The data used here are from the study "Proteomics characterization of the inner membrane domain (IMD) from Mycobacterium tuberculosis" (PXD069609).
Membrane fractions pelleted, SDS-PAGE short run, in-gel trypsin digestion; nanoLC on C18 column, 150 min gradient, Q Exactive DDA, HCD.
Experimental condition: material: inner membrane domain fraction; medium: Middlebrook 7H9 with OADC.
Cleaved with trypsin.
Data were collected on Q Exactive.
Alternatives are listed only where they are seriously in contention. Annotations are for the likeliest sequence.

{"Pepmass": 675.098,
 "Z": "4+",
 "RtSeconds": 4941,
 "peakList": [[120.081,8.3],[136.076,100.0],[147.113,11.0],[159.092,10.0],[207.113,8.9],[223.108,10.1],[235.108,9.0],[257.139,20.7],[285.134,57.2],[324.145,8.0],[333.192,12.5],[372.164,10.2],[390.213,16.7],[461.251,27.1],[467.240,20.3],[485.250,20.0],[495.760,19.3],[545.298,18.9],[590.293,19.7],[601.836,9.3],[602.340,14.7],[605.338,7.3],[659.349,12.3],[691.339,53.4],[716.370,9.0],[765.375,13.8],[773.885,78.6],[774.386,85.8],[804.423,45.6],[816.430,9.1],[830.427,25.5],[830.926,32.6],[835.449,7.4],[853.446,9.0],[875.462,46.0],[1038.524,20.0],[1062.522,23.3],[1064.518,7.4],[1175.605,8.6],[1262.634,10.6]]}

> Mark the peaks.
136.08 imm(Y)
774.39 b14++ iso1
773.89 b14++
285.13 b2
691.34 y6
875.46 y8
804.42 y7
830.93 b15++ iso1
461.25 y4
830.43 b15++
257.14 a2
467.24 b4-H2O
1038.52 y9
485.25 b4
590.29 y5
495.76 b9++
545.30 b10++
390.21 y3
765.38 b14-NH3++
333.19 y2
659.35 b12++
147.11 y1
372.16 b3
159.09 imm(W)
601.84 b11++
716.37 b13++
235.11 internal FS
207.11 internal FS-CO
120.08 imm(F)
835.45 b8-H2O
605.34 internal PLSAHV

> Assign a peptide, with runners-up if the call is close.
* HFSIPLSAHVIDNDLYALTEAGWK | confident, 99%

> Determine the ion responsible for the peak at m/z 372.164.
The peak at m/z 372.164 is assigned to b3, which represents the first 3 residues (HFS), charge 1+.

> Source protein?
Uncharacterized protein (CAB90_00665, A0A2I7W3Y9), residues 83 to 106 (not unique: other genes encoding it, 3).

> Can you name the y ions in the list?
y1, y2, y3, y4, y5, y6, y7, y8 and y9.